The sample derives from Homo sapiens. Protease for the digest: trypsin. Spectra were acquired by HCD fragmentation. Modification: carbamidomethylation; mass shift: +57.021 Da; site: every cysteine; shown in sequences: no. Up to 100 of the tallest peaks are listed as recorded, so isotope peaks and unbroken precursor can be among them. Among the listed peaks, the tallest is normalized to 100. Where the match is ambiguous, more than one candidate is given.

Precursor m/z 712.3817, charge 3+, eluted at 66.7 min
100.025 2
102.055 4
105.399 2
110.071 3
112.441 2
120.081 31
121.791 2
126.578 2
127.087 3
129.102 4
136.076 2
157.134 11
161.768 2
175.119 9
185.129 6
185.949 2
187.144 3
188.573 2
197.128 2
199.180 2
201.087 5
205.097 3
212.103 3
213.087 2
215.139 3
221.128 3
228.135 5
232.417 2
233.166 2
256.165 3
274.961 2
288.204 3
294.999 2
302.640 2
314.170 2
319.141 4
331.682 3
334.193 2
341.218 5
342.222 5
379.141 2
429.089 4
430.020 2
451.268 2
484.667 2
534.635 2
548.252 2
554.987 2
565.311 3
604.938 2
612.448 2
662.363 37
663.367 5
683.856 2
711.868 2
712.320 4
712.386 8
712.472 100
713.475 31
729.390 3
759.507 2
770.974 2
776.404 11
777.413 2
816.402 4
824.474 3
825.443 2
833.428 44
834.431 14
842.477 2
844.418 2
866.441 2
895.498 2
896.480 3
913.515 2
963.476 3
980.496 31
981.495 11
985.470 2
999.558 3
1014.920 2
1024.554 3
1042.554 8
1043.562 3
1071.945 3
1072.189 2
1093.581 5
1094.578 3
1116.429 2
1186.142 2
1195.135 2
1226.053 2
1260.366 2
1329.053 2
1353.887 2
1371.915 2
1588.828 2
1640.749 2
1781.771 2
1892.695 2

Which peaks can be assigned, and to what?
y1 +R = 175.119 | y2 +L = 288.204 | y3 +Y = 451.268 | y4 +N = 565.311 | y5 +P = 662.363 | y5(2+) = 331.682 | y6 +N = 776.404 | y7 +G = 833.428 | y8 +F = 980.496 | y9 +I = 1093.581 | b2 +(+43.01)-AL = 228.135 | b7 = 729.390 | b8 +I = 842.477 | b9 +A = 913.515 | b10 +E = 1042.554 | y7-17 = 816.402 | y8-17 = 963.476 | b8-17 = 825.443 | b9-18 = 895.498 | b9-17 = 896.480 | precursor(3+) = 712.386 | internal LA-28 = 157.134 | internal LA = 185.129 | internal TI-28 = 187.144 | internal TI-18 = 197.128 | internal AE = 201.087 | internal FG = 205.097 | internal NP = 212.103 | internal TI = 215.139 | internal IAE = 314.170 | internal FGN = 319.141 | E immonium = 102.055 | F immonium = 120.081 | Y immonium = 136.076 | y5+i = 663.367 | y6+i = 777.413 | y7+i = 834.431 | y8+i = 981.495 | b10+i = 1043.562 | y9+i = 1094.578

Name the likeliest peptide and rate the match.
(+43.01)-ALANSKTIAEIFGNPNYLR
Confidence: 0.85
Other candidates: ALANSK(+43.01)TIAEIFGNPNYLR (prob. 0.10)

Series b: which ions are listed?
b2, b7, b8, b9 and b10.

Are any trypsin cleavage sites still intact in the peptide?
1, on the C-terminal side of K6.

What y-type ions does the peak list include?
y1, y2, y3, y4, y5, y6, y7, y8 and y9.

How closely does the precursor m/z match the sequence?
The error is +2.9 ppm, given a calculated m/z of 712.3796.